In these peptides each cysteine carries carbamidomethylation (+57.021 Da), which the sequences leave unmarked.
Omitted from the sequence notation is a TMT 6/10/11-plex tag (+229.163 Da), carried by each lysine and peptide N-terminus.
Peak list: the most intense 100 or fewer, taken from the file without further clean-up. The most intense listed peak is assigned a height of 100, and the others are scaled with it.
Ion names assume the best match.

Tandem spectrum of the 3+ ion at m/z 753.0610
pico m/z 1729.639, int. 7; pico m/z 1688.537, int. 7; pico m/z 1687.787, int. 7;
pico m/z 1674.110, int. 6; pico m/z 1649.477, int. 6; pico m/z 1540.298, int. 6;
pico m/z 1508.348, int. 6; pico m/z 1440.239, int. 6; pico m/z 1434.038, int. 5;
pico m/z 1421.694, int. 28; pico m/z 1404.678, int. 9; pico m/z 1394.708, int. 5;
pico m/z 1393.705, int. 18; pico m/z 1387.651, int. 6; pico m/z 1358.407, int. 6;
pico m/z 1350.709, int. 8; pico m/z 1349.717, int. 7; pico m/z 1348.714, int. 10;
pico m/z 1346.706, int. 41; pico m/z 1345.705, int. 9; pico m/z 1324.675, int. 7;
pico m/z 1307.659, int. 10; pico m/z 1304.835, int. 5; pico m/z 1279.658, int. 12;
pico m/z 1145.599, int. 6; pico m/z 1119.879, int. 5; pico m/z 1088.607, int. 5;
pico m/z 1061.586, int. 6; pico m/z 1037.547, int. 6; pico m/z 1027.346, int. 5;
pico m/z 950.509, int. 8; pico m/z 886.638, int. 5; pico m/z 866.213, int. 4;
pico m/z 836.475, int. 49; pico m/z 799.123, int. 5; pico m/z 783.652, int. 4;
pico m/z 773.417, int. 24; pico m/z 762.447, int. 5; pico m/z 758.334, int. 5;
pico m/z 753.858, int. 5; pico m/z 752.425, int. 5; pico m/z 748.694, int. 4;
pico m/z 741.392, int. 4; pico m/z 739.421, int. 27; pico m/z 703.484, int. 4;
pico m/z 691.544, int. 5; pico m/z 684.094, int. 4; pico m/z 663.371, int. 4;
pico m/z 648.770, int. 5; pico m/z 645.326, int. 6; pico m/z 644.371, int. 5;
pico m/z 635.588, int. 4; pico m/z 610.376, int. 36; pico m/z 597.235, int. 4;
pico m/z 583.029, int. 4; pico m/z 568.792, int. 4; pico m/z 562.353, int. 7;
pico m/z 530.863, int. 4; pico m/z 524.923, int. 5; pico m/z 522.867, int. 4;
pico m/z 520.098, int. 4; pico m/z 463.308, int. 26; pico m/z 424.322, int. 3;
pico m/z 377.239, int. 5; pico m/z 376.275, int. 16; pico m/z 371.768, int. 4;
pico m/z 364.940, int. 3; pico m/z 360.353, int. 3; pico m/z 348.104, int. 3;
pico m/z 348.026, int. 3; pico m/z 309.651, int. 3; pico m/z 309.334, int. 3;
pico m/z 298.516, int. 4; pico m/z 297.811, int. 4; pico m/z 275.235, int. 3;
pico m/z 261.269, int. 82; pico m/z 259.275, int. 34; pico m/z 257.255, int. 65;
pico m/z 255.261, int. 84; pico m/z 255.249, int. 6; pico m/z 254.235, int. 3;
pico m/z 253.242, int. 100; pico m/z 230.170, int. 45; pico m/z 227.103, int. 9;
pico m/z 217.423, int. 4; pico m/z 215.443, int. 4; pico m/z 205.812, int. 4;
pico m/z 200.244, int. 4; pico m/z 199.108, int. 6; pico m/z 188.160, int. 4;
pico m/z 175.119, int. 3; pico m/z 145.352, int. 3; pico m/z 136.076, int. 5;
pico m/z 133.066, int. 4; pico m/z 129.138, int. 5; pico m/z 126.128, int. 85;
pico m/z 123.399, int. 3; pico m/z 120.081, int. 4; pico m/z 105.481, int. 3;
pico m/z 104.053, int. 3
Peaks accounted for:
y1 +K: 376.275
y2 +S: 463.308
y3 +F: 610.376
y4 +E: 739.421
y5 +P: 836.475
y6 +N: 950.509
y7 +S: 1037.547
b1 +F: 377.239
b9: 1307.659
b10 +N: 1421.694
b3-NH3: 644.371
b4-NH3: 773.417
b9-H2O^2+: 645.326
b10-NH3: 1404.678
a10: 1393.705
immonium M: 104.053
immonium F: 120.081
whole tag: 230.170
tag reporter: 126.128
tag reporter: 129.138
a10 M+1: 1394.708
Rank 1: FQREPTTMSNPEFSK, 99%
Modifications: only the fixed ones
Calculated mass: 2256.1614 Da
Precursor mass error: -0.1 ppm
Share of listed intensity explained: 35%
Backbone bonds with an ion: 8 of 14
Protein's organism: Mytilus galloprovincialis
Precursor neutral mass: 2256.161 Da
Stretches of unproven order: Q2-M8

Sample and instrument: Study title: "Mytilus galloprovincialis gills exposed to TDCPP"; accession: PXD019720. The sample was sourced from Mytilus galloprovincialis. Proteins were digested with trypsin. Acquisition was done on LTQ Orbitrap Elite.